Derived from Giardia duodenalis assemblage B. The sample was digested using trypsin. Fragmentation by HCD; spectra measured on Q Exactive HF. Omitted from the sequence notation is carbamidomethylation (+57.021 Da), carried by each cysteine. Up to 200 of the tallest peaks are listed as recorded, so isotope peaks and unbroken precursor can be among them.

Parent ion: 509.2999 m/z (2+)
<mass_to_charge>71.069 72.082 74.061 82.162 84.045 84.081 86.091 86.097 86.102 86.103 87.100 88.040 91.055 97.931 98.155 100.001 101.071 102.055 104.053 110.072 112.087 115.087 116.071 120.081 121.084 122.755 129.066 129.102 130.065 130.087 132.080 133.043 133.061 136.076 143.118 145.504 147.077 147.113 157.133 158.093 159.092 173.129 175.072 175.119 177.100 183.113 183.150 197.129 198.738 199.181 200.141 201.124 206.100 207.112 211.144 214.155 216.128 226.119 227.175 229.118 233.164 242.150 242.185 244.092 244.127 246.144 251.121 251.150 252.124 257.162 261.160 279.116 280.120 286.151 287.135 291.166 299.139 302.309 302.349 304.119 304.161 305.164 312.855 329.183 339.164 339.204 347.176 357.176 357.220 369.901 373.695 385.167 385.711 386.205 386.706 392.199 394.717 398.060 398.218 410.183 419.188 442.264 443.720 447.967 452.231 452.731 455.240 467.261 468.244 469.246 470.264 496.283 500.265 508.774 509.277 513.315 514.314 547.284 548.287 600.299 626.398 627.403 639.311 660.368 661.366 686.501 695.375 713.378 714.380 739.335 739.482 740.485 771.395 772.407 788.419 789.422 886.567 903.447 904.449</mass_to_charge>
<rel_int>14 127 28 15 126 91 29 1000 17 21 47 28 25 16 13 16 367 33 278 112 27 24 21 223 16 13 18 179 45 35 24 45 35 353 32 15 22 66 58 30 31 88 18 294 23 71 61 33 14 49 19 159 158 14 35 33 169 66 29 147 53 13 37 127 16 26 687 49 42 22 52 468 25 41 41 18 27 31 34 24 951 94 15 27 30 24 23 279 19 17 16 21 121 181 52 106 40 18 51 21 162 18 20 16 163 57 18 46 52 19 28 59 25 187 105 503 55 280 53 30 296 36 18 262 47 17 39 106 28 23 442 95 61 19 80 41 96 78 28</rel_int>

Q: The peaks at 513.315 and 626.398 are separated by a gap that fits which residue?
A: The gap equals 113.083 and corresponds to leucine or isoleucine (L/I), which has a residue mass of 113.084.

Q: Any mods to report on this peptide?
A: No modification to report.

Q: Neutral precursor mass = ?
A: Evaluating 2 × (m/z − 1.00728) gives 1016.585 Da.

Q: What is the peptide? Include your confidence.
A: {"MFILPQIR": "99%"}

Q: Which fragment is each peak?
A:
- 86.10: Imm-L/I
- 251.12: a2
- 513.32: y4
- 279.12: b2
- 739.48: y6
- 101.07: Imm-Q
- 626.40: y5
- 175.12: y1
- 104.05: Imm-M
- 120.08: Imm-F
- 84.05: Imm-Q-NH3
- 392.20: b3
- 740.49: y6 isotope
- 226.12: int(PQ)
- 183.15: int(LP-CO)
- 496.28: y4-NH3
- 514.31: y4 isotope
- 233.16: int(FI-CO)
- 261.16: int(FI)
- 199.18: int(IL-CO)
- 87.10: Imm-L/I isotope
- 252.12: a2 isotope
- 627.40: y5 isotope
- 211.14: int(LP)
- 214.16: int(QI-CO)
- 158.09: y1-NH3
- 227.18: int(IL)
- 112.09: Imm-R-NH3
- 280.12: b2 isotope
- 339.20: int(LPQ)
- 257.16: y4++
- 121.08: Imm-F isotope
- 242.15: int(QI)